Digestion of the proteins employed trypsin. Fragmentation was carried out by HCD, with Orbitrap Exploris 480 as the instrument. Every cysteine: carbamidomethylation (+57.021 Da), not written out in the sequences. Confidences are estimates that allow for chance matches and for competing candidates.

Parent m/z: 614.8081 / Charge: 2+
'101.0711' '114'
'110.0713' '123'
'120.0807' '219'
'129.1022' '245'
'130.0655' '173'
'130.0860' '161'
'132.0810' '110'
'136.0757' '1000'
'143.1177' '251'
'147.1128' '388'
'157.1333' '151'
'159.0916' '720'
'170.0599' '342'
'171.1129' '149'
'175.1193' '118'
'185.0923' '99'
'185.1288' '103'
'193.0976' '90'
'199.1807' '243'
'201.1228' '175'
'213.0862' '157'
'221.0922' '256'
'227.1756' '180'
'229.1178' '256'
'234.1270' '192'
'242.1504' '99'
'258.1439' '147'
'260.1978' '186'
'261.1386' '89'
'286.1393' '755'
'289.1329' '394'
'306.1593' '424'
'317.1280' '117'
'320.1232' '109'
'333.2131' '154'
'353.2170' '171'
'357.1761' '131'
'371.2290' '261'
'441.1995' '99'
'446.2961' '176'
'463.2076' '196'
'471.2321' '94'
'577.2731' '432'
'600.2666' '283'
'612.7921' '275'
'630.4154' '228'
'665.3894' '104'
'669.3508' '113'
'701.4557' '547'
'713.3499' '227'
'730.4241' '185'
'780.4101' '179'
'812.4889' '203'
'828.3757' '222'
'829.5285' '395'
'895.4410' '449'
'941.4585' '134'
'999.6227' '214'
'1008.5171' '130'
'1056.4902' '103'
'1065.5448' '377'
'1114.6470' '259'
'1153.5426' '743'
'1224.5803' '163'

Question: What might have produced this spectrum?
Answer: YGIDDYLEIK
Conf.: 99%
Other candidates: -

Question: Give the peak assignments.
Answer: 147.1128 is y1+ +K, 260.1978 is y2+ +I, 665.3894 is y5+ +YLE, 780.4101 is y6+ +D, 895.4410 is y7+ +D, 1008.5171 is y8+ +I, 1065.5448 is y9+ +G, 221.0922 is b2+ +YG, 129.1022 is y1-H2O+, 130.0860 is y1-NH3+, 371.2290 is y3-H2O+, 193.0976 is a2+, 286.1393 is internal-GID, 136.0757 is Y immonium
Apparently also in the isolation window: WFDGIAPDLDLHCQR/3 at m/z 614.96, with 175.1193 is y1+, 463.2076 is y3+, 600.2666 is y4+, 713.3499 is y5+, 828.3757 is y6+, 941.4585 is y7+, 1056.4902 is y8+, 1153.5426 is y9+, 1224.5803 is y10+